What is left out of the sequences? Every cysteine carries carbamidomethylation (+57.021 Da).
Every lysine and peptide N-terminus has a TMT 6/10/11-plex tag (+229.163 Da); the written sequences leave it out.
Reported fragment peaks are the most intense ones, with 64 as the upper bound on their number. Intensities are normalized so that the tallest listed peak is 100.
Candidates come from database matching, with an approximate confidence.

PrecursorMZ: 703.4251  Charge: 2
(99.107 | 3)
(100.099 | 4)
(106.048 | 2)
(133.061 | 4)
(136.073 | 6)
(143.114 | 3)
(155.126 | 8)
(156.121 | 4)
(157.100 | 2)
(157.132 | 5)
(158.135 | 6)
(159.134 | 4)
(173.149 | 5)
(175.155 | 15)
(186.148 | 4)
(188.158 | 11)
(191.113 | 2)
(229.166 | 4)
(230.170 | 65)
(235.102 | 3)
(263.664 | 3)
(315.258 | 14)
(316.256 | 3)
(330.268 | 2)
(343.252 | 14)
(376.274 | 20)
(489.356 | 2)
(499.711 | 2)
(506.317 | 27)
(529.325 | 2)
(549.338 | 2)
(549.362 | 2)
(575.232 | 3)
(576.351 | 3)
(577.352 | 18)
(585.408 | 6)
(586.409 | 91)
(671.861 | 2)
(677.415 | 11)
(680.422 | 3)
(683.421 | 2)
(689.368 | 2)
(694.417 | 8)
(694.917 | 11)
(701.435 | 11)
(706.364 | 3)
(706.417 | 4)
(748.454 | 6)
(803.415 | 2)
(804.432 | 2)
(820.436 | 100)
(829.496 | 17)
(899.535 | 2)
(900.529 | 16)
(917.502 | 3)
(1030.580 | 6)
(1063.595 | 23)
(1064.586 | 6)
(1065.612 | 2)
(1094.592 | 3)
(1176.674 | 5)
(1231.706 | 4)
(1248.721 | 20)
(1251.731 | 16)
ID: IYAQDPLK
Certainty: 99%
Modifications: only the fixed ones
Formula: C60[13C]8H110N12[15N]2O17
Error: -1.8 ppm
Backbone bonds with an ion: 7 of 7
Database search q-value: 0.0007
Measured neutral mass: 1404.836 Da
Stretches of unproven order: none
Identified fragments: Imm-Y (136.073), tag ion (230.170), a1 (315.258), b1 (343.252), y1 (376.274), y2 (489.356), b2 (506.317), a3 (549.362), b3 (577.352), y3 (586.409), y4-H2O (683.421), parent-H2O++ (694.417), parent-NH3++ (694.917), y4 (701.435), b5-NH3 (803.415), b5 (820.436), y5 (829.496), y6 (900.529), b7 (1030.580), y7 (1063.595)

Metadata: Sample details: organism: Haematococcus pluvialis; material: extracellular vesicles from culture medium; treatment: high light (350 µmol/m2/s) and sodium acetate (45 mM) stress; extract: exosome protein extraction kit, tryptic peptides; method: TMT labelling, HPLC fractionation, LC-MS/MS. The sample was digested using trypsin.